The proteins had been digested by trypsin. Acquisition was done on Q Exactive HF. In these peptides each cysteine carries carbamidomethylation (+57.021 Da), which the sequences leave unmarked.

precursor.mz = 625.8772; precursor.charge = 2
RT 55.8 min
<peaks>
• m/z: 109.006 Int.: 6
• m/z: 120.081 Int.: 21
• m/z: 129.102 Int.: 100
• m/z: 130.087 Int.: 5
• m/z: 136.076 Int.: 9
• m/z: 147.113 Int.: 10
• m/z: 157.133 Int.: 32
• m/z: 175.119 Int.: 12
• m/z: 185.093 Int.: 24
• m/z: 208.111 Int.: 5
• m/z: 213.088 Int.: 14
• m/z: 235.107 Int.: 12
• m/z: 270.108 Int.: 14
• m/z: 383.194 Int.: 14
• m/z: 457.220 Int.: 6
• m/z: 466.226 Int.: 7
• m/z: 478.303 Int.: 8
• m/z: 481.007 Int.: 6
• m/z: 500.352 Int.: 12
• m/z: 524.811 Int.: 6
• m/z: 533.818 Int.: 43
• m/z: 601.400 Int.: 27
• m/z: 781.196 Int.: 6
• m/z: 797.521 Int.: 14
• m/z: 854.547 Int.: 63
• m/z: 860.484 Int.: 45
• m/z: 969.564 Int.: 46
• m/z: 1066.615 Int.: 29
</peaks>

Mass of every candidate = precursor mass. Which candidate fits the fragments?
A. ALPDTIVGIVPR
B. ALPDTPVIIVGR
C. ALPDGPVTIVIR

The answer is C, ALPDGPVTIVIR. For the b and y ions, the match counts are 5 for A, 5 for B and 8 for C.

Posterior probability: 99%
Explained peaks: y8 854.547 | y9 969.564 | y10 2+ 533.818 | a2 157.133 | y10 1066.615 | y5 601.400 | internal-PD-CO 185.093 | internal-PDG 270.108 | internal-PD 213.088 | y7 797.521 | y4 500.352 | y1 175.119 | internal-PDGPV 466.226 | y10-H2O 2+ 524.811